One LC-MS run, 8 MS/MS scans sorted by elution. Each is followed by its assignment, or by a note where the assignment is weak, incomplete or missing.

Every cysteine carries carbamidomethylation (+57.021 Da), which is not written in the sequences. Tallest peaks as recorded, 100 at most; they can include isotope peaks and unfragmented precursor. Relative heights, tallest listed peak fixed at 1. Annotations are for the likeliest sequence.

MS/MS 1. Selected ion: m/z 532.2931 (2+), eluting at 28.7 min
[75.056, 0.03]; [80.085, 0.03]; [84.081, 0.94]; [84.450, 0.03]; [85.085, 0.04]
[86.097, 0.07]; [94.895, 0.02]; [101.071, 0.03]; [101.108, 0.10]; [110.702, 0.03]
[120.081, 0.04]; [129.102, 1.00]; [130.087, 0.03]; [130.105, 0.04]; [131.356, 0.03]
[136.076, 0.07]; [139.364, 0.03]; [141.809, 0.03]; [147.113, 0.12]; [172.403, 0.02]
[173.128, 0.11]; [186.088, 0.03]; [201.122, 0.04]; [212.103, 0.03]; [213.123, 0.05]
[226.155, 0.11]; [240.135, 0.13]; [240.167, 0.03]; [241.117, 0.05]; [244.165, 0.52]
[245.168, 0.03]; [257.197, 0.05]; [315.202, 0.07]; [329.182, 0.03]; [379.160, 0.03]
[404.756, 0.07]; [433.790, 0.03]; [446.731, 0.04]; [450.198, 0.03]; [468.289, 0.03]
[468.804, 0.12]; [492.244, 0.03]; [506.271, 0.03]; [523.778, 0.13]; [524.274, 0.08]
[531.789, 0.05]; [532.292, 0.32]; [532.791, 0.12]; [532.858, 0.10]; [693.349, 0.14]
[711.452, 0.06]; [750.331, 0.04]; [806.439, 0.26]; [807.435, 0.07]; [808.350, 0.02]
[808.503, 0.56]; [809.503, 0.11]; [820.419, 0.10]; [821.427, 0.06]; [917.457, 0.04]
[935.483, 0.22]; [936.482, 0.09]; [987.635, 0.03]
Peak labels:
m/z 147.113: y1
m/z 244.165: y2
m/z 315.202: y3
m/z 693.349: y6
m/z 806.439: y7
m/z 935.483: y8
m/z 820.419: b7
m/z 129.102: y1-H2O
m/z 130.087: y1-NH3
m/z 226.155: y2-H2O
m/z 240.135: b2-H2O
m/z 241.117: b2-NH3
m/z 101.108: a1
m/z 523.778: prec-NH3(2+)
m/z 532.292: prec(2+)
m/z 329.182: int. LSQ
m/z 379.160: int. SQY
m/z 450.198: int. SQYA
m/z 492.244: int. LSQY
m/z 84.081: immonium K-NH3
m/z 86.097: immonium L/I
m/z 101.071: immonium Q
m/z 136.076: immonium Y
m/z 85.085: immonium K-NH3 iso1
m/z 130.105: y1-H2O iso1
m/z 245.168: y2 iso1
m/z 532.791: prec(2+) iso1
m/z 807.435: y7 iso1
m/z 821.427: b7 iso1
m/z 936.482: y8 iso1
Call: KELSQYAPK, probability 99%
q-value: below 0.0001

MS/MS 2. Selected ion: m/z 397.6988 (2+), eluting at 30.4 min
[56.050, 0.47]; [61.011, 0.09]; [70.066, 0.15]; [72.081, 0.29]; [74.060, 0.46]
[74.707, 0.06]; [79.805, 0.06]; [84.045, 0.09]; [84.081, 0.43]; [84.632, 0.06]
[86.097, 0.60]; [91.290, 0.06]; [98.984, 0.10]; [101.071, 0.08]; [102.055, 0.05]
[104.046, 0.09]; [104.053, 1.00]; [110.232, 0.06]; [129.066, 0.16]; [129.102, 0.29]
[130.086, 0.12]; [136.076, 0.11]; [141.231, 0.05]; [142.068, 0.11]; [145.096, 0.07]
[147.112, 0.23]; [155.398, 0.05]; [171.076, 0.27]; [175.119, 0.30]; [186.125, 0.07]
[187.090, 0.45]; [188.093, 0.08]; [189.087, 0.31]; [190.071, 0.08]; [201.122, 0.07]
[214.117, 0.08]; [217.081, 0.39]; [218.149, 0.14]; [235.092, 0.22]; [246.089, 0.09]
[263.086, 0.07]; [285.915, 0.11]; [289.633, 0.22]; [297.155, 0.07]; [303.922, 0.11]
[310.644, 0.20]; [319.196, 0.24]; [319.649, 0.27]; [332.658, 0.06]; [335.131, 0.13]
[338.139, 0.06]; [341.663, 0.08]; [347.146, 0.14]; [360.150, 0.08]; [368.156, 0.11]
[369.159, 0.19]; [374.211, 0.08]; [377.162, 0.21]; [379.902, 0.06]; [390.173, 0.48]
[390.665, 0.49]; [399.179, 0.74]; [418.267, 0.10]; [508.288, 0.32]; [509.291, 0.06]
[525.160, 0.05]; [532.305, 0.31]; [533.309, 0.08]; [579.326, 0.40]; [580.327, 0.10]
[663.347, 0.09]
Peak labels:
m/z 147.112: y1
m/z 218.149: y2
m/z 319.196: y3
m/z 418.267: y4
m/z 532.305: y5
m/z 663.347: y6
m/z 263.086: b2
m/z 129.102: y1-H2O
m/z 130.086: y1-NH3
m/z 201.122: y2-NH3
m/z 235.092: a2
m/z 72.081: immonium V
m/z 74.060: immonium T
m/z 84.081: immonium K-NH3
m/z 104.053: immonium M
m/z 533.309: y5 iso1
Call: MMNVTAK, probability 99%
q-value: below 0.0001

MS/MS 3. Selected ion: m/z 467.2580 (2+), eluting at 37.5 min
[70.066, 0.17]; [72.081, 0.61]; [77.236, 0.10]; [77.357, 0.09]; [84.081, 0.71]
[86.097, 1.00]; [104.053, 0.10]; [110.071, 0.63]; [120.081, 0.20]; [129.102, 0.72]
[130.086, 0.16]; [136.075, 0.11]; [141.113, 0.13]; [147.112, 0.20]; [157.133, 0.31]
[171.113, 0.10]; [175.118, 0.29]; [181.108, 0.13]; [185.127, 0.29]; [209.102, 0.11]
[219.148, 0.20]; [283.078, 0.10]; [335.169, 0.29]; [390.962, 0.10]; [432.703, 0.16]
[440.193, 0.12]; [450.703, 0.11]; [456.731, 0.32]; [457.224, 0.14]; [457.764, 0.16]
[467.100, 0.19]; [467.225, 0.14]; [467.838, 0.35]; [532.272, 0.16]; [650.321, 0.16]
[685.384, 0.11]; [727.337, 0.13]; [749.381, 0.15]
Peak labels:
m/z 147.112: y1
m/z 650.321: y5
m/z 749.381: y6
m/z 185.127: b2
m/z 129.102: y1-H2O
m/z 130.086: y1-NH3
m/z 685.384: y6-CH4SO
m/z 157.133: a2
m/z 72.081: immonium V
m/z 84.081: immonium K-NH3
m/z 86.097: immonium L/I
m/z 104.053: immonium M
Call: LAVEQVM[Oxidation]K, probability 90%
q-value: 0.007

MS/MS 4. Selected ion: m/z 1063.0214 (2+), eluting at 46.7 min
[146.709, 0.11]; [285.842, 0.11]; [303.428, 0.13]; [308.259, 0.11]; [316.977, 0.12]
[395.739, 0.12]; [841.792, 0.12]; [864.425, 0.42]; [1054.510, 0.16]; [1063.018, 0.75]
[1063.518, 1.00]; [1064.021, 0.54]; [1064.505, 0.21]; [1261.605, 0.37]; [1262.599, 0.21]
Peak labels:
m/z 1261.605: y11
m/z 864.425: b8
m/z 1054.510: prec-NH3(2+)
m/z 1063.018: prec(2+)
m/z 1063.518: prec(2+) iso1
m/z 1064.021: prec(2+) iso2
m/z 1262.599: y11 iso1
Call: KGEHGNIQPGLFENEQEAK, probability 60% or none of these, probability 40%

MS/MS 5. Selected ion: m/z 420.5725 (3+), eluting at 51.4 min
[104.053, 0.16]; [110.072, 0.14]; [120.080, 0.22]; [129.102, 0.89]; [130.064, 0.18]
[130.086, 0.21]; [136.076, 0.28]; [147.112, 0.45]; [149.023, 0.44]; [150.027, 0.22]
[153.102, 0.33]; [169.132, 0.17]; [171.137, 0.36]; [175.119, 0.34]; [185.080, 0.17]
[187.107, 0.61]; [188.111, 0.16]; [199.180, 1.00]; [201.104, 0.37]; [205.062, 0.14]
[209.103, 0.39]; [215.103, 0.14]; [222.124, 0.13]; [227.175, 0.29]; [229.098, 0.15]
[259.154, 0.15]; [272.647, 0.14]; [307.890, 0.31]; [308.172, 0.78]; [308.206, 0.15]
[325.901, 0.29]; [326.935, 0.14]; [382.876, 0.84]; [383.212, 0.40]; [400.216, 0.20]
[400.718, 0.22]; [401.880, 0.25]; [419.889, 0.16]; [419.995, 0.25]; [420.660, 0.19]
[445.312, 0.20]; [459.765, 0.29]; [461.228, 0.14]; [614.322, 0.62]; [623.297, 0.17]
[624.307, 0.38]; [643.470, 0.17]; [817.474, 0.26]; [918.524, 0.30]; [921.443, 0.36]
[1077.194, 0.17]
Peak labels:
m/z 147.112: y1
m/z 445.312: y4
m/z 817.474: y8
m/z 918.524: y9
m/z 459.765: y9(2+)
m/z 382.876: y11(3+)
m/z 129.102: y1-H2O
m/z 130.086: y1-NH3
m/z 104.053: immonium M
m/z 383.212: y11(3+) iso1
Call: IPMTSDGLKAVK, probability 90%
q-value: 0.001

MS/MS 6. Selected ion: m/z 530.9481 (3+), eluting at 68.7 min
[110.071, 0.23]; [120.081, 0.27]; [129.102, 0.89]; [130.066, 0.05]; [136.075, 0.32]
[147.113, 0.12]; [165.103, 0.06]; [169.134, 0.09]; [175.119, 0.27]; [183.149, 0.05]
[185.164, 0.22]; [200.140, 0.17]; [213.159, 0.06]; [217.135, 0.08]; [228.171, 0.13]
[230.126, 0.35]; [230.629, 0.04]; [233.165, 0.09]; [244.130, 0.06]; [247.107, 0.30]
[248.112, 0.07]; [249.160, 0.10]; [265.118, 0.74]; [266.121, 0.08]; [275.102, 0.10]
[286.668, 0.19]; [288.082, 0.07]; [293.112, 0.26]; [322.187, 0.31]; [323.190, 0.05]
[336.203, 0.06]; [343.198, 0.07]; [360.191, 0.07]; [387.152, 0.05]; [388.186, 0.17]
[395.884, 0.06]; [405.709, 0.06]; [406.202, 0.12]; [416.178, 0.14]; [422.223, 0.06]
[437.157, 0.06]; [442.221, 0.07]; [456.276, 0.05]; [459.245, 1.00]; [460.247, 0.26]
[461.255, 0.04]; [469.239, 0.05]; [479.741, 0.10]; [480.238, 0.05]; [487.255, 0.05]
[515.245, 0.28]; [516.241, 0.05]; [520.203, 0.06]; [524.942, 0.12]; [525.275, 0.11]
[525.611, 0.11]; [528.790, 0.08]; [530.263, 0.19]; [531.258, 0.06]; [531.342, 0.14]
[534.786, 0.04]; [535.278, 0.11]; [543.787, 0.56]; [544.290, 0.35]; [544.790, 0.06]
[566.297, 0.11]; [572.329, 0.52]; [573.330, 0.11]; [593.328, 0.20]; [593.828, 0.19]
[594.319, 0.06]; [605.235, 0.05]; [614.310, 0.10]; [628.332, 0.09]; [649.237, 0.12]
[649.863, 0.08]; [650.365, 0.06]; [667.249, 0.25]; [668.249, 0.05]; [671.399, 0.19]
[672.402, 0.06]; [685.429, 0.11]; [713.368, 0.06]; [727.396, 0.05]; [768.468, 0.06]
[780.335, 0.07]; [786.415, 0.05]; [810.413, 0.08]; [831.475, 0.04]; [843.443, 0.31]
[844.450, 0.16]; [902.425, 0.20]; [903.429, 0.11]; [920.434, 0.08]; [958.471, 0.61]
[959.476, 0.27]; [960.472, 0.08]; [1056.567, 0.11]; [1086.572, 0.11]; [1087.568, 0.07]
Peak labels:
m/z 175.119: y1
m/z 322.187: y2
m/z 459.245: y3
m/z 230.126: y3(2+)
m/z 572.329: y4
m/z 286.668: y4(2+)
m/z 671.399: y5
m/z 336.203: y5(2+)
m/z 786.415: y6
m/z 843.443: y7
m/z 422.223: y7(2+)
m/z 958.471: y8
m/z 479.741: y8(2+)
m/z 1086.572: y9
m/z 543.787: y9(2+)
m/z 593.328: y10(2+)
m/z 395.884: y10(3+)
m/z 649.863: y11(2+)
m/z 293.112: b2
m/z 406.202: b3
m/z 920.434: b8
m/z 442.221: y3-NH3
m/z 534.786: y9-H2O(2+)
m/z 535.278: y9-NH3(2+)
m/z 275.102: b2-H2O
m/z 388.186: b3-H2O
m/z 487.255: b4-H2O
m/z 902.425: b8-H2O
m/z 265.118: a2
m/z 524.942: prec-H2O(3+)
m/z 185.164: int. IV-CO
m/z 213.159: int. IV
m/z 228.171: int. VK
m/z 244.130: int. KD
m/z 288.082: int. DGD
m/z 343.198: int. VKD
m/z 387.152: int. DGDV
m/z 416.178: int. KDGD
m/z 110.071: immonium H
m/z 120.081: immonium F
m/z 136.075: immonium Y
m/z 230.629: y3(2+) iso1
m/z 266.121: a2 iso1
m/z 323.190: y2 iso1
m/z 460.247: y3 iso1
m/z 461.255: y3 iso2
m/z 525.275: prec-H2O(3+) iso1
m/z 525.611: prec-H2O(3+) iso2
m/z 544.290: y9(2+) iso1
m/z 544.790: y9(2+) iso2
m/z 573.330: y4 iso1
m/z 593.828: y10(2+) iso1
m/z 650.365: y11(2+) iso1
m/z 672.402: y5 iso1
m/z 844.450: y7 iso1
m/z 903.429: b8-H2O iso1
m/z 959.476: y8 iso1
m/z 960.472: y8 iso2
m/z 1087.568: y9 iso1
Call: EYIVKDGDVIHFR, probability 99%
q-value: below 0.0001

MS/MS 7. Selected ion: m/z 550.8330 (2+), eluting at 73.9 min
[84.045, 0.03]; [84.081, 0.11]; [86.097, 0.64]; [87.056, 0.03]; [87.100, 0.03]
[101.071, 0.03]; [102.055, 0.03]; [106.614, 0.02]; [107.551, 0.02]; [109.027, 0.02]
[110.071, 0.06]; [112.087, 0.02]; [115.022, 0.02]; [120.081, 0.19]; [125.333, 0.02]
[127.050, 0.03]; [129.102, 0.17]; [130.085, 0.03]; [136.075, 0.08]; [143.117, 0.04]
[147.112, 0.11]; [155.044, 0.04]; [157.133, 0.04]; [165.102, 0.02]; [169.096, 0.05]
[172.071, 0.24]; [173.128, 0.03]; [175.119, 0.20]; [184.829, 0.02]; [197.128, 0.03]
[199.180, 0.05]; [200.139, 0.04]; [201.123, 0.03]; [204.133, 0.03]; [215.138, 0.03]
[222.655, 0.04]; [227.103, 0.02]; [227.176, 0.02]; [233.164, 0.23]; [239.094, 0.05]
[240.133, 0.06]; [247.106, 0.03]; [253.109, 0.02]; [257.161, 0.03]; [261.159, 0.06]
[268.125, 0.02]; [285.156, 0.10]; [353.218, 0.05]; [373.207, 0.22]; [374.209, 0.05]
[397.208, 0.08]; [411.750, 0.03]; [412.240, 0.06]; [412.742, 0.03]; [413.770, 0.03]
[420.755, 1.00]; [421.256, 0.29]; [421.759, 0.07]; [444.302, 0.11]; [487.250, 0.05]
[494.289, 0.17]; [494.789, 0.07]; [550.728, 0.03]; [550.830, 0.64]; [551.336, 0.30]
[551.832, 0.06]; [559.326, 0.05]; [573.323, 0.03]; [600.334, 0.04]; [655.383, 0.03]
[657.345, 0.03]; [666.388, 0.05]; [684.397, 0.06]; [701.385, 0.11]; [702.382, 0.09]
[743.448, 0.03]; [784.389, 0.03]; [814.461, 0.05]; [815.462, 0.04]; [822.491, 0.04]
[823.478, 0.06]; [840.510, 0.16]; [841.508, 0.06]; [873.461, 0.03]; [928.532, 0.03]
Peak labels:
m/z 175.119: y1
m/z 444.302: y3
m/z 559.326: y4
m/z 743.448: y6
m/z 840.510: y7
m/z 420.755: y7(2+)
m/z 494.289: y8(2+)
m/z 261.159: b2
m/z 655.383: y5-NH3
m/z 822.491: y7-H2O
m/z 823.478: y7-NH3
m/z 411.750: y7-H2O(2+)
m/z 412.240: y7-NH3(2+)
m/z 233.164: a2
m/z 550.830: prec(2+)
m/z 169.096: int. PA
m/z 397.208: int. PAID
m/z 666.388: int. PAIDIR
m/z 86.097: immonium L/I
m/z 112.087: immonium R-NH3
m/z 120.081: immonium F
m/z 87.100: immonium L/I iso1
m/z 412.742: y7-NH3(2+) iso1
m/z 421.256: y7(2+) iso1
m/z 421.759: y7(2+) iso2
m/z 494.789: y8(2+) iso1
m/z 551.336: prec(2+) iso1
m/z 841.508: y7 iso1
Call: IFPAIDIRR, probability 99%
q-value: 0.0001

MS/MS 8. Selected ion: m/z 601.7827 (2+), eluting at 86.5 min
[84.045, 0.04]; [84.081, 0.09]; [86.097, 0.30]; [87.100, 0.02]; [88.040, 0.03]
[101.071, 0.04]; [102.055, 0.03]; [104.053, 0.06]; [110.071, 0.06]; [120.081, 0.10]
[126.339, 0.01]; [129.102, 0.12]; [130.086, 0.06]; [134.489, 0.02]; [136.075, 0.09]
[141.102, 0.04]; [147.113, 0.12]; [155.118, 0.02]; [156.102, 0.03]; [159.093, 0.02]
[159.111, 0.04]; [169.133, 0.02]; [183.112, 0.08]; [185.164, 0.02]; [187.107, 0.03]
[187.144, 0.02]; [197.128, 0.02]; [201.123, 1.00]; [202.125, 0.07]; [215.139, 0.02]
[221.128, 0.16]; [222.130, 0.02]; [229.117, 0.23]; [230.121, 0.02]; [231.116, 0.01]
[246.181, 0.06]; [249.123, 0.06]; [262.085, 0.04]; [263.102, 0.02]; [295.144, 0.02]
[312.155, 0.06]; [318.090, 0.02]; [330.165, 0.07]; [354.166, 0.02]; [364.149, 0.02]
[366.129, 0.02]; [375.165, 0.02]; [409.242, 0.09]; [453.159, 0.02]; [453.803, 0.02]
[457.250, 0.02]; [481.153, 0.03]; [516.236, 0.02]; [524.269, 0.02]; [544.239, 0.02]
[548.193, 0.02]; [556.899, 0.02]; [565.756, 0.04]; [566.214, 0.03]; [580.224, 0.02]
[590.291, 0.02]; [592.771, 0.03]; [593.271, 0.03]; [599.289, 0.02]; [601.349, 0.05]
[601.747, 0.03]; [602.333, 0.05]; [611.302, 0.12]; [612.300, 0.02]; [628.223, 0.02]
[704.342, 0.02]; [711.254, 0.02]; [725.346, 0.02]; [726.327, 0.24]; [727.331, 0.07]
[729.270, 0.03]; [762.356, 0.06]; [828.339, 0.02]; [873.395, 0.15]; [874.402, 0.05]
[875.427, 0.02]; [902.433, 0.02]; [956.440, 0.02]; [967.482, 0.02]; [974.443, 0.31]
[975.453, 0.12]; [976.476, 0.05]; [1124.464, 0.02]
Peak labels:
m/z 147.113: y1
m/z 246.181: y2
m/z 409.242: y3
m/z 524.269: y4
m/z 611.302: y5
m/z 726.327: y6
m/z 873.395: y7
m/z 974.443: y8
m/z 229.117: b2
m/z 330.165: b3
m/z 129.102: y1-H2O
m/z 130.086: y1-NH3
m/z 956.440: y8-H2O
m/z 312.155: b3-H2O
m/z 88.040: a1
m/z 201.123: a2
m/z 592.771: prec-H2O(2+)
m/z 593.271: prec-NH3(2+)
m/z 187.144: int. IT-CO
m/z 197.128: int. IT-H2O
m/z 215.139: int. IT
m/z 221.128: int. TF-CO
m/z 249.123: int. TF
m/z 263.102: int. FD
m/z 318.090: int. DSD
m/z 364.149: int. TFD
m/z 366.129: int. SDY
m/z 481.153: int. DSDY
m/z 84.081: immonium K-NH3
m/z 86.097: immonium L/I
m/z 120.081: immonium F
m/z 136.075: immonium Y
m/z 87.100: immonium L/I iso1
m/z 202.125: a2 iso1
m/z 222.130: int. TF-CO iso1
m/z 230.121: b2 iso1
m/z 612.300: y5 iso1
m/z 727.331: y6 iso1
m/z 874.402: y7 iso1
m/z 975.453: y8 iso1
Call: DITFDSDYVK, probability 99%
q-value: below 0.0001

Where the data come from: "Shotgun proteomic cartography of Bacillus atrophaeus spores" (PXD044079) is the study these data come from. The biological material was derived from Bacillus atrophaeus ATCC 9372. Spore proteins briefly migrated on SDS-PAGE, excised as a single band, trypsin digested, and analysed by LC-MS/MS on a Q Exactive HF. Enzymatic digestion was performed using trypsin. These spectra were measured on Q Exactive HF.